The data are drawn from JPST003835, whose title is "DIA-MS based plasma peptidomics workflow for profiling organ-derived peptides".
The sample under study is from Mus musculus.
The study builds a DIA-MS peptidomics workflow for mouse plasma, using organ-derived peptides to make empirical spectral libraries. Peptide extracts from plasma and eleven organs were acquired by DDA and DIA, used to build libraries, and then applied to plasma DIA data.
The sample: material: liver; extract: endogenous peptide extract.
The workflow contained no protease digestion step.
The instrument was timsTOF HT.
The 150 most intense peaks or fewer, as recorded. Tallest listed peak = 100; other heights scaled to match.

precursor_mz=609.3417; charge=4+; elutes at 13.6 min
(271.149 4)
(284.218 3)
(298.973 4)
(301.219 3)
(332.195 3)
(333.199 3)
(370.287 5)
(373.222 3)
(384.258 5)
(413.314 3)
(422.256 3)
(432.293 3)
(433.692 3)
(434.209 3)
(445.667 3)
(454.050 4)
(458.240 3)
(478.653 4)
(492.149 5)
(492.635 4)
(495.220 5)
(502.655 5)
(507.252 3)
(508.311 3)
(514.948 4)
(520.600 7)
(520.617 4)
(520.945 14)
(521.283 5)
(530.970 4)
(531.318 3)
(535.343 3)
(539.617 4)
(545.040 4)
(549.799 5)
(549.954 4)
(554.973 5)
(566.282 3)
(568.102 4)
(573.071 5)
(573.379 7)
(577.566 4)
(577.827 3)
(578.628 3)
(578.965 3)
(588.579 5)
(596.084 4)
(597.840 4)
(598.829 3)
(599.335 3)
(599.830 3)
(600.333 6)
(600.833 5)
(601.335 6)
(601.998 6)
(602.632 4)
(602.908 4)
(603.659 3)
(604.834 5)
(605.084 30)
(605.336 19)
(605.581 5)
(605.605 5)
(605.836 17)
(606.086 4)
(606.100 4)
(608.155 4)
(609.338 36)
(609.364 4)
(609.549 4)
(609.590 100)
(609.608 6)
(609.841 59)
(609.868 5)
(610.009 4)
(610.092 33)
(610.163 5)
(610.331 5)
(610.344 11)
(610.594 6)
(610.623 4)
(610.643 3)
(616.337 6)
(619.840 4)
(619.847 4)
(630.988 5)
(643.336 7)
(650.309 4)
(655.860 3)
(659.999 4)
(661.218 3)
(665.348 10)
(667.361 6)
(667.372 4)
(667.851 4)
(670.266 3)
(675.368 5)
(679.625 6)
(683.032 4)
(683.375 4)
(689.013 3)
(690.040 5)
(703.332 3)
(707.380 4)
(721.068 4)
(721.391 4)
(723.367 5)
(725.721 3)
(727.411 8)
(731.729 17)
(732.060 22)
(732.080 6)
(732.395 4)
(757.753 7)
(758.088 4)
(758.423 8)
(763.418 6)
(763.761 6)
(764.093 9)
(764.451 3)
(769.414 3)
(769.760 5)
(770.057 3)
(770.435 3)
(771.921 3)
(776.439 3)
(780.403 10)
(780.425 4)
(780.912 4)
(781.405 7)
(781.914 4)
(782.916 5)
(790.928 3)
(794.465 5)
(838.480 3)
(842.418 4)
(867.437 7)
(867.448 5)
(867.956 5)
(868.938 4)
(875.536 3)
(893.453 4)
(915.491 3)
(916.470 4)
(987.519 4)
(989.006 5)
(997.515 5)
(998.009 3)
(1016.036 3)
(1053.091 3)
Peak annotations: 332.195 [y3] | 598.829 [y11²⁺] | 667.361 [y12²⁺] | 780.403 [y14²⁺] | 520.600 [y14³⁺] | 867.437 [y16²⁺] | 578.628 [y16³⁺] | 997.515 [y18²⁺] | 665.348 [y18³⁺] | 689.013 [y19³⁺] | 731.729 [y20³⁺] | 769.414 [y21³⁺] | 370.287 [b3] | 875.536 [b8] | 619.847 [b11²⁺] | 763.418 [b21³⁺] | 723.367 [y13-NH3²⁺] | 989.006 [y18-NH3²⁺] | 604.834 [precursor-H2O⁴⁺] | 605.084 [precursor-NH3⁴⁺] | 609.338 [precursor⁴⁺] | 578.965 [y16³⁺ isotope] | 599.335 [y11²⁺ isotope] | 605.336 [precursor-NH3⁴⁺ isotope] | 605.581 [precursor-NH3⁴⁺ 2nd isotope] | 609.590 [precursor⁴⁺ isotope] | 609.841 [precursor⁴⁺ 2nd isotope] | 610.092 [precursor⁴⁺ 3rd isotope] | 732.060 [y20³⁺ isotope] | 732.395 [y20³⁺ 2nd isotope] | 998.009 [y18²⁺ isotope]
Call: KIKAFLSSPEHVNRPINGNGKQ
Certainty: 90%
Close rivals: none close
Modified residues: none
Elemental formula: C107H176N34O31
Calculated monoisotopic mass: 2433.3241 Da
Precursor error: +5.6 ppm
Intensity explained: 45%
Order not shown by the fragments: F5-L6, P9-E10, V12-N19, G20-K21